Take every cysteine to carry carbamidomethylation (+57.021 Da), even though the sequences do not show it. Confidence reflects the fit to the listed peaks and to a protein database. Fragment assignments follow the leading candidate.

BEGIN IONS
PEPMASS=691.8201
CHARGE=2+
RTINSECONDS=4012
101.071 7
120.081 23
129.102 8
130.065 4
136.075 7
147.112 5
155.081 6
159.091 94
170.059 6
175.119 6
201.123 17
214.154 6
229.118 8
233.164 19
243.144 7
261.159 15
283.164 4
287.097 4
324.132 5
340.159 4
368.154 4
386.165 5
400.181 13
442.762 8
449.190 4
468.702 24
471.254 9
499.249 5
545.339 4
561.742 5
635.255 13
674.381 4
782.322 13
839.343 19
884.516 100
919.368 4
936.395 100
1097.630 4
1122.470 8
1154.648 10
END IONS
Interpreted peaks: y1 175.12, y3 449.19, y5 635.26, y6 782.32, y7 839.34, y8 936.40, y8²⁺ 468.70, y9 1122.47, y9²⁺ 561.74, b2 261.16, y8-NH3 919.37, a2 233.16, PG internal 155.08, F immonium 120.08, W immonium 159.09
Top candidate: FLWPGFGENCR
Estimated probability: 99%
Other contenders: -
Modifications: only the fixed ones
Mass error: +1.4 ppm
Backbone bonds with an ion: 7 of 10
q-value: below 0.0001
Measured neutral mass: 1381.626 Da
Stretches of unproven order: F1-L2, G7-E8, N9-C10

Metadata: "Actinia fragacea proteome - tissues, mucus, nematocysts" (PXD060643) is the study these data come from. Species of origin: Actinia fragacea. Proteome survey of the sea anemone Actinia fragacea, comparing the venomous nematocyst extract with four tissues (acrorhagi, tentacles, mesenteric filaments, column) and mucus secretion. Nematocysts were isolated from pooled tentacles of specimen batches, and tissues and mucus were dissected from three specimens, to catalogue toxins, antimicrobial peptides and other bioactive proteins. Sample details: material: nematocysts; extract: SDT buffer protein extract, trypsin digest. Enzyme used for proteolysis: trypsin. Source instrument: Q Exactive HF.